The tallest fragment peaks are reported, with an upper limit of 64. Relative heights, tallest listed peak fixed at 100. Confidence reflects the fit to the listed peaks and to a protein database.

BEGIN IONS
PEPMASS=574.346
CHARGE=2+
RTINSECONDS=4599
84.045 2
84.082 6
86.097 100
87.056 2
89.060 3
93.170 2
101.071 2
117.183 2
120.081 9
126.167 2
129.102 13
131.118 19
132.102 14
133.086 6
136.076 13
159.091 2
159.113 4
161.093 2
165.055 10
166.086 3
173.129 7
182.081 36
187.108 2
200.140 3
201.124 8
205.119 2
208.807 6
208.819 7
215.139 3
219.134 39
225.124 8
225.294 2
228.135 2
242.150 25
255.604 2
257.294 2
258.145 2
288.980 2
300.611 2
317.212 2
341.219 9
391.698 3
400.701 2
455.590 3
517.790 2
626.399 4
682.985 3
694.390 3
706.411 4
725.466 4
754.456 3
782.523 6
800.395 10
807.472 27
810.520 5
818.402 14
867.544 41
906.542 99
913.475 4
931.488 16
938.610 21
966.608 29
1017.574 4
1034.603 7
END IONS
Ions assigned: 182.081 [y1]; 694.390 [y6]; 807.472 [y7]; 906.542 [y8]; 1034.603 [y9]; 242.150 [b2]; 341.219 [b3]; 810.520 [b7]; 867.544 [b8]; 966.608 [b9]; 1017.574 [y9-17]; 225.124 [b2-17]; 782.523 [a7]; 938.610 [a9]; 173.129 [SI-28 internal]; 200.140 [QV-28 internal]; 201.124 [SI internal]; 228.135 [QV internal]; 258.145 [SIG internal]; 84.045 [Q-17 immonium]; 86.097 [L/I immonium]; 101.071 [Q immonium]; 136.076 [Y immonium]
Peptide call: IQVIRSIGVY
Estimated probability: 99%
Could also be: none
Elemental formula: C53H90N14O14
Protein's organism: Homo sapiens

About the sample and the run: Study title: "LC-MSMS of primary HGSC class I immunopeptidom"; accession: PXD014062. The material is from Homo sapiens. Sample details: material: ovarian tumor tissue; clinical group: high-grade serous ovarian carcinoma; extract: MHC class I immunoprecipitated peptides (W6/32). Take into account that no protease digestion was applied to these peptides. Recorded on Q Exactive HF.